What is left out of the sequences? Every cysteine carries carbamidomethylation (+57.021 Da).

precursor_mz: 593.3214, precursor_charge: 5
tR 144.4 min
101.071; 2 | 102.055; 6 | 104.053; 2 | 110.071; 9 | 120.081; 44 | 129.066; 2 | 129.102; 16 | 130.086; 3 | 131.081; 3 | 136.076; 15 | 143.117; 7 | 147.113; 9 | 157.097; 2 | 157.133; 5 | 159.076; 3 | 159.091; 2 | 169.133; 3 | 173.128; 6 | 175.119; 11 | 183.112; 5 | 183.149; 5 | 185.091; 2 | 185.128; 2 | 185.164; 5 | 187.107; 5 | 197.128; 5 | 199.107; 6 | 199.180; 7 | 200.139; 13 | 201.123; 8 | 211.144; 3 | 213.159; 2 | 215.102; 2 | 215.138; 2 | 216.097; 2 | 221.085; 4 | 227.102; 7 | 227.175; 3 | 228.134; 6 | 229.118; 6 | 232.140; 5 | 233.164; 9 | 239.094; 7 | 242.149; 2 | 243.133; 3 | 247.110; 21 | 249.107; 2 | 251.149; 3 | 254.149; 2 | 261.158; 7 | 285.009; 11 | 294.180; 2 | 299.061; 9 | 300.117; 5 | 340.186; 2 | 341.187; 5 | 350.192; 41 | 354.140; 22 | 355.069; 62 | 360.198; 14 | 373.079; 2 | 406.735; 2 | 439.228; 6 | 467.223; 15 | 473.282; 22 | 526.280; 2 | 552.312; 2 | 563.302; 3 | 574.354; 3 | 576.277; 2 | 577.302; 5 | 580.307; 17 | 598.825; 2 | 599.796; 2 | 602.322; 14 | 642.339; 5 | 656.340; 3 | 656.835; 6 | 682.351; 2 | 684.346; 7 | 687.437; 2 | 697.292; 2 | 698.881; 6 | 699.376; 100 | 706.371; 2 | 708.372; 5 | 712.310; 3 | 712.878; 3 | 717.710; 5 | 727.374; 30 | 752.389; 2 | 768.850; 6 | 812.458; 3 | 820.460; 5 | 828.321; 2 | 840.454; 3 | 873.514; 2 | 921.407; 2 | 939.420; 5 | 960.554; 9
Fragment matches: 699.376 y6, 120.081 F immonium, 350.192 y6 2+, 727.374 b6, 354.140 b3, 473.282 y4, 580.307 b5, 467.223 b4, 602.322 y5, 360.198 y3, 175.119 y1, 110.071 H immonium, 233.164 int. LF-CO, 201.123 int. IS, 199.180 int. IL-CO, 261.158 int. LF, 227.102 int. PE, 229.118 int. DL, 102.055 E immonium, 439.228 a4, 173.128 int. IS-CO, 199.107 int. PE-CO, 300.117 int. PSD, 708.372 y20 3+, 183.112 int. IS-H2O, 232.140 y2, 341.187 y6-H2O 2+, 717.710 b20 3+, 183.149 int. IP-CO, 227.175 int. IL, 840.454 b7, 812.458 y7, 251.149 int. HI, 131.081 int. SA-CO, 211.144 int. IP, 159.076 int. SA, 243.133 int. EL, 101.071 Q immonium, 215.138 int. EL-CO, 682.351 y6-NH3, 157.097 int. PS-CO, 216.097 int. SAG, 406.735 y7 2+, 129.066 int. AG, 185.091 int. PS, 242.149 int. LQ, 340.186 int. IPE, 552.312 a5
Ranked matches:
- TDHILFISAGAFHLSKPSDLIPELQGR (confidence 80%)
- TDHILFITSGAFHVAKPSDLIPELQGR (confidence 5%)
Neutral mass: 2961.571 Da

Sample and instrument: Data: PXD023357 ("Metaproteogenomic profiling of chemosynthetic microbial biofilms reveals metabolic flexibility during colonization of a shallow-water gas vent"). Sample details: organism: microbial mat metagenome (Epsilon- and Gammaproteobacteria); material: filamentous microbial biofilm; setting: shallow-water marine gas vent, about 3 m depth; extract: total protein, Laemmli buffer and urea, in-gel trypsin digest; method: label-free nanoLC-MS/MS, C18, Q Exactive HF, data-dependent acquisition. The digest was prepared with trypsin.